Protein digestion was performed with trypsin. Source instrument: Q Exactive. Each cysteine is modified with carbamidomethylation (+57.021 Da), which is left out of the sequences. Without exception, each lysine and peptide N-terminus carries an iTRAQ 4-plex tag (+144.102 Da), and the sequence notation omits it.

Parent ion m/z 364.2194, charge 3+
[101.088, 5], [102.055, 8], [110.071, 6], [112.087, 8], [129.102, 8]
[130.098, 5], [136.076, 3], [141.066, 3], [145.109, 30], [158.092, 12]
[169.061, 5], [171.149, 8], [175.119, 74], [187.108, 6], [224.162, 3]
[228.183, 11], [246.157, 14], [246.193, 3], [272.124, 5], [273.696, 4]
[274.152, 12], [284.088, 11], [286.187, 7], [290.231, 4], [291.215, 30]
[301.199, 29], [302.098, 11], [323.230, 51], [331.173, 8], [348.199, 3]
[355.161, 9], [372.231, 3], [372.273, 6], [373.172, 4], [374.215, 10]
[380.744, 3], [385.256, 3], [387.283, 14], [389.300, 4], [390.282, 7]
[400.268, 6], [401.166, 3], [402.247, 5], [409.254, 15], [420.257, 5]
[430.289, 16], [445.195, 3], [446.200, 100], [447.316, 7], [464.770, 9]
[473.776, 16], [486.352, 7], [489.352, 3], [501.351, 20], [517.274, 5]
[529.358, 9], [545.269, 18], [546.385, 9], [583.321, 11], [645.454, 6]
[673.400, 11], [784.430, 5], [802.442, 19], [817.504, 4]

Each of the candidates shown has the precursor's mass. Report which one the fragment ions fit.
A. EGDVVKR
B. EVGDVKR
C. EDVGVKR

A

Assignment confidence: 99%
What each peak is: y1 (175.119); y2 (447.316); y2 2+ (224.162); y3 (546.385); y3 2+ (273.696); y4 (645.454); y4 2+ (323.230); y5 2+ (380.744); y6 (817.504); y6 2+ (409.254); b1 (274.152); b2 (331.173); b3 (446.200); b4 (545.269); y1-NH3 (158.092); y2-NH3 (430.289); y3-NH3 (529.358); y5-NH3 2+ (372.231); a1 (246.157); a4 (517.274); int(GDV) (272.124); int(VK) (372.273); imm(E) (102.055); imm(R-NH3) (112.087); whole tag (145.109)